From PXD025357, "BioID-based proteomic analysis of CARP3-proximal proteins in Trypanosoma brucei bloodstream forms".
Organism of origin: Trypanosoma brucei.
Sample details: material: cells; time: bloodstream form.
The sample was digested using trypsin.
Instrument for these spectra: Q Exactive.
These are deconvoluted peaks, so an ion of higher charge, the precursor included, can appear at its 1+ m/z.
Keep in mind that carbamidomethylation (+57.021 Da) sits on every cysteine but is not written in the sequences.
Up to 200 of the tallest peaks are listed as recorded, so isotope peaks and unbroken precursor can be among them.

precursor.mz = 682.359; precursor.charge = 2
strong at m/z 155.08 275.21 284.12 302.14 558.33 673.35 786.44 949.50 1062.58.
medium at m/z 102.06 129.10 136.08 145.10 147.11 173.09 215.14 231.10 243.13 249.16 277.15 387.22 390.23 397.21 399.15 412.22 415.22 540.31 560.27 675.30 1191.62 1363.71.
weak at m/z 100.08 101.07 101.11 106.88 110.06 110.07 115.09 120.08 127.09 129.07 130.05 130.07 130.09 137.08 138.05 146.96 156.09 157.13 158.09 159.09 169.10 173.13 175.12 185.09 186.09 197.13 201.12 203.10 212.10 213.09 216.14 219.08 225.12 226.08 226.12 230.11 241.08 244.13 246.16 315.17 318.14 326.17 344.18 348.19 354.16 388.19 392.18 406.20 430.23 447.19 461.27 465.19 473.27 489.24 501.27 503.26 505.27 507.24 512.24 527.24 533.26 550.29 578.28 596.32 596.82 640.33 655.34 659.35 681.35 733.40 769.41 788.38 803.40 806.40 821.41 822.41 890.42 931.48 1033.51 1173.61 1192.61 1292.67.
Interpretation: ATELYLDPADKK 0.99
Molecular formula: C61H98N14O21
Explained intensity: 89%
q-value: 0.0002
From protein: Acetyl-CoA carboxylase, putative (Tb08.10K10.720, Q57YR7)
Residues: 1474-1485
Taxon: Trypanosoma brucei
Observed mass: 1362.703 Da
Stretches of unproven order: none
Matched peaks:
* 147.11 = y1 +K
* 275.21 = y2 +K
* 390.23 = y3 +D
* 461.27 = y4 +A
* 558.33 = y5 +P
* 673.35 = y6 +D
* 786.44 = y7 +L
* 949.50 = y8 +Y
* 1062.58 = y9 +L
* 1191.62 = y10 +E
* 596.32 = y10++
* 1292.67 = y11 +T
* 173.09 = b2 +AT
* 302.14 = b3 +E
* 415.22 = b4 +L
* 578.28 = b5 +Y
* 806.40 = b7 +LD
* 129.10 = y1-H2O
* 130.09 = y1-NH3
* 540.31 = y5-H2O
* 655.34 = y6-H2O
* 769.41 = y7-NH3
* 1173.61 = y10-H2O
* 155.08 = b2-H2O
* 284.12 = b3-H2O
* 397.21 = b4-H2O
* 560.27 = b5-H2O
* 788.38 = b7-H2O
* 145.10 = a2
* 387.22 = a4
* 550.29 = a5
* 1363.71 = parent
* 169.10 = internal PA
* 185.09 = internal DP-CO
* 203.10 = internal TE-CO
* 213.09 = internal DP
* 215.14 = internal EL-CO
* 225.12 = internal EL-H2O
* 231.10 = internal TE
* 243.13 = internal EL
* 244.13 = internal DK
* 249.16 = internal LY-CO
* 277.15 = internal LY
* 315.17 = internal ADK
* 326.17 = internal LDP
* 344.18 = internal TEL
* 388.19 = internal ELY-H2O
* 392.18 = internal YLD
* 399.15 = internal DPAD
* 406.20 = internal ELY
* 412.22 = internal PADK
* 489.24 = internal YLDP
* 505.27 = internal LYLD
* 507.24 = internal TELY
* 101.11 = immonium K
* 102.06 = immonium E
* 136.08 = immonium Y
* 137.08 = immonium Y isotope
* 156.09 = b2-H2O isotope
* 216.14 = internal EL-CO isotope